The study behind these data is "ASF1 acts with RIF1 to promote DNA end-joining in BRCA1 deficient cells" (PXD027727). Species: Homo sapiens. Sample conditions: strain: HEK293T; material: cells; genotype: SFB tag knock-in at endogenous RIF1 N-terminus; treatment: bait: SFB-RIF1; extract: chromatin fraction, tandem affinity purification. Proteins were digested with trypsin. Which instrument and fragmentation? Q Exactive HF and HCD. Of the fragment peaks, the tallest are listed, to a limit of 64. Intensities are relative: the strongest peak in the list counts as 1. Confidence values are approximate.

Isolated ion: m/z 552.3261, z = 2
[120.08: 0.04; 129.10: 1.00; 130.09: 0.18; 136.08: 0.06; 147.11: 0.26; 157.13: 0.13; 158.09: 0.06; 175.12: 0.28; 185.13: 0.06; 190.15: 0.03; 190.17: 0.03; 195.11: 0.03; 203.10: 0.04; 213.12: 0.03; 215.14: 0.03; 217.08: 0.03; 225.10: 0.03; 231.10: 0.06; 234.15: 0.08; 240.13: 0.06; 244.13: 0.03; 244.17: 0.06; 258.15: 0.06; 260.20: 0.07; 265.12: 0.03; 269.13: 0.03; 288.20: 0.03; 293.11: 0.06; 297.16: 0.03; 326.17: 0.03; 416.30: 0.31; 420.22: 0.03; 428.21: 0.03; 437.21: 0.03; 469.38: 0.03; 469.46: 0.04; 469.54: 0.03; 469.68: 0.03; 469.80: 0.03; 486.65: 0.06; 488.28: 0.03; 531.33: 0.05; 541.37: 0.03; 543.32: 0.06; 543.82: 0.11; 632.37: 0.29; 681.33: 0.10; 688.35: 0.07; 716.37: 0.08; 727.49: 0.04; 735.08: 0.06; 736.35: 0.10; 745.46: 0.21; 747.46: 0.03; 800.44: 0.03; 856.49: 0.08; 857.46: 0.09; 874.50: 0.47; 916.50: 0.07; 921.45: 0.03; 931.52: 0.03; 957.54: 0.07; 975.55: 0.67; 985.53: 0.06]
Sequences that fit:
1. KTEITDKLR (secure, 99%)
Chemical formula: C47H86N14O16
Calculated mass: 1102.6346 Da
Error: +2.7 ppm
Share of listed intensity explained: 46%
Bond coverage: 8 of 8
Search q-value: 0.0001
From protein: RuvB-like 1 (RUVBL1, Q9Y265)
Residues whose order the peaks leave open: none
Annotated peaks: 158.09 (y1-NH3), 175.12 (y1), 203.10 (int. TE-CO), 213.12 (b2-NH3), 215.14 (int. IT), 217.08 (int. TD), 231.10 (int. TE), 288.20 (y2), 416.30 (y3), 488.28 (y8^2), 531.33 (y4), 543.32 (precursor-H2O^2), 543.82 (precursor-NH3^2), 632.37 (y5), 688.35 (b6), 745.46 (y6), 856.49 (y7-H2O), 874.50 (y7), 957.54 (y8-H2O), 975.55 (y8)